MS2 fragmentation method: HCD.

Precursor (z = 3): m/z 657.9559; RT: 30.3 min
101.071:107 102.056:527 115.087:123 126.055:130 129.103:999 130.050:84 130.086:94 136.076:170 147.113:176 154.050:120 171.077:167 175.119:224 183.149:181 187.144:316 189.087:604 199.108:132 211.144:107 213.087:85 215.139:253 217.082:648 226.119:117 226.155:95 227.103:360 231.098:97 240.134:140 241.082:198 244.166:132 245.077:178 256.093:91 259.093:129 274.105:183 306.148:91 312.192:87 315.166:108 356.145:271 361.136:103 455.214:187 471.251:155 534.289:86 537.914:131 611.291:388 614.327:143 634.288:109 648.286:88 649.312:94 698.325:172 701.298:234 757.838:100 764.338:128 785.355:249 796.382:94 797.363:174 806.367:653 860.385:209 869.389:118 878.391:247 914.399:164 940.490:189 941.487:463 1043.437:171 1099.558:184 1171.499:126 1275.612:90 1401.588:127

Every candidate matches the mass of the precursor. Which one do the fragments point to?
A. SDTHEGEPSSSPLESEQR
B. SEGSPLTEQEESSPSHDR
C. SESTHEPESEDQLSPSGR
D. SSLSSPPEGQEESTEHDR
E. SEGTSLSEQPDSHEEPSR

Option B.

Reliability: very high
Fragment matches:
Q immonium: 101.071
E immonium: 102.056
y1: 175.119
a2: 189.087
b2: 217.082
b3-H2O: 256.093
b3: 274.105
y5^2: 306.148
int(PLT): 312.192
b4: 361.136
y5: 611.291
y6: 698.325
y12^2: 701.298
y13^2: 757.838
y7: 785.355
y14-H2O^2: 797.363
y14^2: 806.367
y16-H2O^2: 869.389
y16^2: 878.391
y8: 914.399
y9: 1043.437
y10: 1171.499
y12: 1401.588